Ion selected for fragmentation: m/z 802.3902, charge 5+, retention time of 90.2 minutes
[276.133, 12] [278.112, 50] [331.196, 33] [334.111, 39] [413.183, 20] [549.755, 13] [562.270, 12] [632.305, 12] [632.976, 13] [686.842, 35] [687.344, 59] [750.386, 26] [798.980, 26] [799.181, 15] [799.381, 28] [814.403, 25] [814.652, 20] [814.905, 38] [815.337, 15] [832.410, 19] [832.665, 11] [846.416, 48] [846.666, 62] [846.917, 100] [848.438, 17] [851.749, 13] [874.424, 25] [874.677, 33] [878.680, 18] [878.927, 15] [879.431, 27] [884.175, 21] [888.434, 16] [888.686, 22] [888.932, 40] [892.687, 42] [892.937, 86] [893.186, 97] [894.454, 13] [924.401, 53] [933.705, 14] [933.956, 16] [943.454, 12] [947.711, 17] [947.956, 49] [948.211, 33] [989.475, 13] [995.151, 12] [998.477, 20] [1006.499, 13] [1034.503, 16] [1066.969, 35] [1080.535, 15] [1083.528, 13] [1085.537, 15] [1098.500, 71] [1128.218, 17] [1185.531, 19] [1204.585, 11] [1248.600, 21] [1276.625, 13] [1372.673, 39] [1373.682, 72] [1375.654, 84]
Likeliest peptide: GYGYGQGAGTLSTDKGESLGITHEEPAPHRPTSNPNPSK
Confidence: good
Other contenders: n/a
Mods: none | Chemical formula: C171H263N51O61 | Calculated monoisotopic mass: 4006.9045 Da | Precursor error: +2.5 ppm | Share of listed intensity explained: 23% | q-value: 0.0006 | Protein: Cysteine and glycine-rich protein 1 (CSRP1, A0A671WEY6) | Position in protein: 69-107 | Species: Sparus aurata | Neutral mass: 4006.915 Da
Explained peaks: 278.112 is b3; 331.196 is y3; 632.305 is y17+++; 750.386 is y14++; 798.980 is precursor-NH3^5; 799.181 is precursor-NH3^5 isotope; 799.381 is precursor-NH3^5 2nd isotope; 814.905 is y15++; 832.410 is y23+++; 879.431 is y16++; 947.956 is y17++; 989.475 is y18-H2O++; 995.151 is y28+++; 998.477 is y18++; 1080.535 is y10-NH3; 1083.528 is y20++; 1085.537 is y31+++; 1128.218 is y33+++; 1276.625 is y24++

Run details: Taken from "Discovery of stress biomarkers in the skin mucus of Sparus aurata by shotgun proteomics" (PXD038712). Organism of origin: Sparus aurata. Sample conditions: material: skin mucus; treatment: hypoxia. Cleaved with trypsin. Spectrometer: Q Exactive.